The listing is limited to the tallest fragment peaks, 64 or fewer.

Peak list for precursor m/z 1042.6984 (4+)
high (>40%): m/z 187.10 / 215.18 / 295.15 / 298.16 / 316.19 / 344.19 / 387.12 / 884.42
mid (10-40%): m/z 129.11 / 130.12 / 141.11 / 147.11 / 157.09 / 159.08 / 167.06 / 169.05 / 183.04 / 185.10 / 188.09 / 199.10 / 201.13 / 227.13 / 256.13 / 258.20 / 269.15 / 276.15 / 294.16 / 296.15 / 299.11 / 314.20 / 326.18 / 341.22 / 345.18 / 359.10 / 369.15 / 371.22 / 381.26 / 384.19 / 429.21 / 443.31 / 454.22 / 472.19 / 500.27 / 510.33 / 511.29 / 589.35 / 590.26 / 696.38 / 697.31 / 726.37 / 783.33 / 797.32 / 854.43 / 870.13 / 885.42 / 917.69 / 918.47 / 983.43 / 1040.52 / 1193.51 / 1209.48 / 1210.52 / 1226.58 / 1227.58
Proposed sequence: no peptide assigned

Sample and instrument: Derived from Mus musculus. Acquisition was done on Orbitrap Fusion Lumos. Low-resolution MS/MS; allow 0.5 m/z on fragment masses.